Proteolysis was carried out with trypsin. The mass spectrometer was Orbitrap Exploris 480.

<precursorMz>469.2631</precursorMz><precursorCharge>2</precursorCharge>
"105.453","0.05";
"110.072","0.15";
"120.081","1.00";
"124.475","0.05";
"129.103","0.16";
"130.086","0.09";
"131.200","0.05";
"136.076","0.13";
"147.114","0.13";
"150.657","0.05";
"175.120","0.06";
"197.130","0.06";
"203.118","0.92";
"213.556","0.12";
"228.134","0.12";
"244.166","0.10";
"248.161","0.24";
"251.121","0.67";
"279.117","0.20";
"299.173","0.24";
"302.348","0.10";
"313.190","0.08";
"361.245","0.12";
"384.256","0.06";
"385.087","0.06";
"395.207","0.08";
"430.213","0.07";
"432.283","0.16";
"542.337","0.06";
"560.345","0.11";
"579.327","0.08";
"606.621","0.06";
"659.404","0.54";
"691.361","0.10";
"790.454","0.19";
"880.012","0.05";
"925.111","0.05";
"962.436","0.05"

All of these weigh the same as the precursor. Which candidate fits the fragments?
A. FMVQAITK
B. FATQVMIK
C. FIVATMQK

Option A: FMVQAITK. The b and y ions that match come to 8 for A, 2 for B and 2 for C.

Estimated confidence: 0.99
Assigned peaks:
  120.081 Imm-F
  251.121 a2
  659.404 y6
  299.173 internal VQA
  248.161 y2
  279.117 b2
  790.454 y7
  432.283 y4
  129.103 y1-H2O
  147.114 y1
  228.134 internal VQ
  361.245 y3
  560.345 y5
  130.086 y1-NH3
  313.190 internal QAI
  430.213 internal MVQA
  542.337 y5-H2O